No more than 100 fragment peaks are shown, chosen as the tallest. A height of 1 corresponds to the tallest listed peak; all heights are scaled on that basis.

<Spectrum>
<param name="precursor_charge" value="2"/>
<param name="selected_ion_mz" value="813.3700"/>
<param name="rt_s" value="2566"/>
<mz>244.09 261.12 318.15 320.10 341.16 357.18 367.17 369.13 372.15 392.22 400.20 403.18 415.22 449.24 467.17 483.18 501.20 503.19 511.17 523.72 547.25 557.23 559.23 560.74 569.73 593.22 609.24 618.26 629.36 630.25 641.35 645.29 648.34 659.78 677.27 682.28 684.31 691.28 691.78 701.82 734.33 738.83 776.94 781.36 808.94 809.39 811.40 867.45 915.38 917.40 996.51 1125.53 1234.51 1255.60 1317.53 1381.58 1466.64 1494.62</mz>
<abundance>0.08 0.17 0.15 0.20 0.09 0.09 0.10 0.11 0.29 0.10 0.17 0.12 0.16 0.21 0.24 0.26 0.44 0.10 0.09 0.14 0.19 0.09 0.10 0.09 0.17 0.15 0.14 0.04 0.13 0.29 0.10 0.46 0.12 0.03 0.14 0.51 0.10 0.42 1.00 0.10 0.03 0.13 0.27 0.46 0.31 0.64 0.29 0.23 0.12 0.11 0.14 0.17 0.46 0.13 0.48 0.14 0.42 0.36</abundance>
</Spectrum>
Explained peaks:
  392.22 y3 +M[Oxidation]LL
  449.24 y4 +G
  867.45 y7 +RFD
  996.51 y8 +E
  1125.53 y9 +E
  244.09 b3 +GGE
  372.15 b4 +Q
  501.20 b5 +E
  630.25 b6 +E
  915.38 b8 +ER
  1234.51 b11 +FDG
  1381.58 b12 +M[Oxidation]
  691.28 b12^2
  1494.62 b13 +L
  483.18 b5-H2O
  609.24 b11-NH3^2
  1317.53 b12-CH4SO
  682.28 b12-H2O^2
  738.83 b13-H2O^2
  1466.64 a13
  781.36 p-CH4SO^2
  318.15 int GM[Oxidation]L
  320.10 int DGM[Oxidation]
  467.17 int FDGM[Oxidation]
Candidate: GGEQEEERFDGM[Oxidation]LL (0.99)
PTMs: oxidation on M12; Chemical formula: C67H104N18O27S; Bonds covered: 10 of 13; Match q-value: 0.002; Source protein: Nuclear migration protein nudC (Cadr_000013476, A0A5N4DDE4); Position in protein: 2-15; Taxon: Camelus dromedarius; Precursor neutral mass: 1624.725 Da; Order taken from the database: G1-E3, F9-D10

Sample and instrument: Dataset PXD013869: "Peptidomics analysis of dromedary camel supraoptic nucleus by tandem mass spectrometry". Species of origin: Camelus dromedarius. The sample: run type: fraction series; material: supraoptic nucleus; setting: summer; extract: aqueous 2,5-dihydroxybenzoic acid extract, C18 HPLC fraction. Take into account that no protease digestion was applied to these peptides. The mass spectrometer was impact HD.